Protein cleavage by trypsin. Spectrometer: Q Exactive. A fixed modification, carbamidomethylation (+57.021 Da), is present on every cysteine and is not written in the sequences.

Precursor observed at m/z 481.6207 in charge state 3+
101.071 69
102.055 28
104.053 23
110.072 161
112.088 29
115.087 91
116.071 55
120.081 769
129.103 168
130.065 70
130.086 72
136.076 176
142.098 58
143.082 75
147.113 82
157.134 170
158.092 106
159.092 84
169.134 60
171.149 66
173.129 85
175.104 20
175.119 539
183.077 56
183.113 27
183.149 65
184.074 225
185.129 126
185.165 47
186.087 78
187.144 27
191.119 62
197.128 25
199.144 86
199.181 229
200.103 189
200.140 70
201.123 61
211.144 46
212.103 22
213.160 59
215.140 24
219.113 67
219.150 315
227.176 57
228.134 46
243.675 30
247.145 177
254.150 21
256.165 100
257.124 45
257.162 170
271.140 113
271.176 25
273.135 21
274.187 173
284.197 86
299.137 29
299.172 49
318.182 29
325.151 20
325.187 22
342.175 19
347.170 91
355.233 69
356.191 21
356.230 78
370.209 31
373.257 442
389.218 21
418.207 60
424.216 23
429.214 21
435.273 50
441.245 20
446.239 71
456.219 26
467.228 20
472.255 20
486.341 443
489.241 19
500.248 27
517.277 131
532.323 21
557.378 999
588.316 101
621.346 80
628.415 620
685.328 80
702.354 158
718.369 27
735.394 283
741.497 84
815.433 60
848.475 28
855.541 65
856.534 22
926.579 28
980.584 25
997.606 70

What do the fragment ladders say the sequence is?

The neutral mass calculated from the precursor m/z 481.6207 and charge 3+ is 1441.840 Da.

y series | from C-terminus | start H2O + H+ (19.018):
y1 175.119: +156.101 = R
y2 274.187: +99.068 = V
y3 373.257: +99.070 = V
y4 486.341: +113.084 = L/I
y5 557.378: +71.037 = A
y6 628.415: +71.037 = A
y7 741.497: +113.082 = L/I
y8 855.541: +114.044 = N
y9 926.579: +71.038 = A
y10 997.606: +71.027 = A
The last y ion falls 445.24 short of MH+, which corresponds to an unread stretch

Reading from the N-terminal end, the b series starts at a proton (1.007):
b2 247.145: +246.138 = possibly F + V
b3 318.182: +71.037 = A
b4 446.239: +128.057 = Q
b5 517.277: +71.038 = A
b6 588.316: +71.039 = A
b7 702.354: +114.038 = N
b8 815.433: +113.079 = L/I

Combined: {246.138}AQAANLAALVVR. These steps give only the mass of each gap. L is written for L/I.

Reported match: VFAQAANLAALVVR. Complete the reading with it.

- VF: calculated 246.137, observed 246.138
The whole peptide comes to 1441.841 Da, against 1441.840 measured.

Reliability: 0.99
Identified fragments: y(1)+ +R (175.12), y(2)+ +V (274.19), y(3)+ +V (373.26), y(4)+ +L (486.34), y(4)++ (243.68), y(5)+ +A (557.38), y(6)+ +A (628.42), y(7)+ +L (741.50), y(8)+ +N (855.54), y(9)+ +A (926.58), y(10)+ +A (997.61), b(2)+ +VF (247.15), b(3)+ +A (318.18), b(4)+ +Q (446.24), b(5)+ +A (517.28), b(6)+ +A (588.32), b(7)+ +N (702.35), b(8)+ +L (815.43), y(1)-NH3+ (158.09), y(2)-NH3+ (257.16), y(3)-NH3+ (356.23), y(10)-NH3+ (980.58), b(4)-NH3+ (429.21), b(5)-NH3+ (500.25), b(7)-NH3+ (685.33), a(2)+ (219.15), int AA-CO (115.09), int AA (143.08), int LA-CO (157.13), int VV-CO (171.15), int LA (185.13), int LV-CO (185.17), int AN (186.09), int FA-CO (191.12), int VV (199.14), int AQ (200.10), int NL-CO (200.14), int LV (213.16), int FA (219.11), int NL (228.13), int LAA (256.17), int AAN (257.12), int AQA (271.14), int ALV (284.20), int ANL (299.17), int AQAA (342.18), int FAQ (347.17), int AALV (355.23), int AANL (370.21), int FAQA (418.21), imm Q (101.07), imm R-NH3 (112.09), imm F (120.08)